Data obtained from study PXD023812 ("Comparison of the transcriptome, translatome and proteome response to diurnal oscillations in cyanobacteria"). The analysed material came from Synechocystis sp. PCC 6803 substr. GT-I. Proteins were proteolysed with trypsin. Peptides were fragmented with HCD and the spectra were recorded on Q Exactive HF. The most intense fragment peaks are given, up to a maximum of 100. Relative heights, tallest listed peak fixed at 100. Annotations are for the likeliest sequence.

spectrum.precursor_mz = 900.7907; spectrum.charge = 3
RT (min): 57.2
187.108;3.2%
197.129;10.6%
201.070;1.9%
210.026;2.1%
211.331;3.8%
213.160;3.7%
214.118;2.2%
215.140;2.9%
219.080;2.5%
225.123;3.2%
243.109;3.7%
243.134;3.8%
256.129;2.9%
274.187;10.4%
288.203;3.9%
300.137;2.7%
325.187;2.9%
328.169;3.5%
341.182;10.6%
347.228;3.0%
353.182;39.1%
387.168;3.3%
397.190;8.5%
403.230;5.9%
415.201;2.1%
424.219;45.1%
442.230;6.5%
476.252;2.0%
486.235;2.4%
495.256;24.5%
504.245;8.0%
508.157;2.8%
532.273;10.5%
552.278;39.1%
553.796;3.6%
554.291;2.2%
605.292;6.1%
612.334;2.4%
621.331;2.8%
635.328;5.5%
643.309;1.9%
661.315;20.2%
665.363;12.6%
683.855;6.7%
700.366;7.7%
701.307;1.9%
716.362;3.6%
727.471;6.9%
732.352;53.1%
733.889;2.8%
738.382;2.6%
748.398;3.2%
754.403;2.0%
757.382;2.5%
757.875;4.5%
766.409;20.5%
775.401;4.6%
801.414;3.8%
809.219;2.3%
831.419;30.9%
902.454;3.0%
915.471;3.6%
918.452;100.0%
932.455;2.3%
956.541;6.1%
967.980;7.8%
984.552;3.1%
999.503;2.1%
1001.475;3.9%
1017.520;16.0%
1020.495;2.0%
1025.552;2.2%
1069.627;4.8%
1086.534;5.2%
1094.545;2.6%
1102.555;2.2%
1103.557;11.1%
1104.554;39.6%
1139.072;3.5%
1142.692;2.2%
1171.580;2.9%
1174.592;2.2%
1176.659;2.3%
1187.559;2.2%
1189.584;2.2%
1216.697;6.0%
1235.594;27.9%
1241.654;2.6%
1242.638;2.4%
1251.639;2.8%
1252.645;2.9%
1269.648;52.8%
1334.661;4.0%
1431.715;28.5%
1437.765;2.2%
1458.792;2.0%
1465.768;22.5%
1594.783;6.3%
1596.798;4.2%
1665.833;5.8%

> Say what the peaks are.
  274.187 y2 +VR
  403.230 y3 +E
  532.273 y4 +E
  661.315 y5 +E
  732.352 y6 +A
  831.419 y7 +V
  918.452 y8 +S
  1017.520 y9 +V
  1104.554 y10 +S
  1235.594 y11 +M
  1334.661 y12 +V
  1431.715 y13 +P
  716.362 y13^2+
  1594.783 y14 +Y
  967.980 y17^2+ +PDK
  1103.557 y20^2+ +GLT
  1139.072 y21^2+ +A
  1174.592 y22^2+ +A
  225.123 b2 +[-17.0265]-QI
  353.182 b3 +Q
  424.219 b4 +A
  495.256 b5 +A
  552.278 b6 +G
  665.363 b7 +L
  766.409 b8 +T
  553.796 b11^2+ +PDK
  1269.648 b12 +Y
  635.328 b12^2+
  683.855 b13^2+ +P
  1465.768 b14 +V
  1596.798 b15 +M
  643.309 y5-H2O
  999.503 y9-H2O
  1086.534 y10-H2O
  1094.545 y20-H2O^2+
  748.398 b8-H2O
  1251.639 b12-H2O
  1665.833 b16-H2O
  197.129 a2
  325.187 a3
  1241.654 a12
  1437.765 a14
  187.108 internal-SV
  201.070 internal-MS-H2O
  215.140 internal-LT
  219.080 internal-MS
  328.169 internal-PVM
  341.182 internal-PDK
  415.201 internal-PVMS
  442.230 internal-TPDK
  504.245 internal-PDKY
  700.366 internal-PDKYPV
  1252.645 b12-H2O isotope

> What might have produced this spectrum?
* [-17.0265]-QIQAAGLTPDKYPVMSVSVAEEEVR [almost certain]
Probable co-eluting peptide: ELVNQFLNDPALVTVK (2+, m/z 900.50): b2 243.134, y3 347.228, y7 727.471, y9 956.541, y10 1069.627, y11 1216.697, y13 1458.792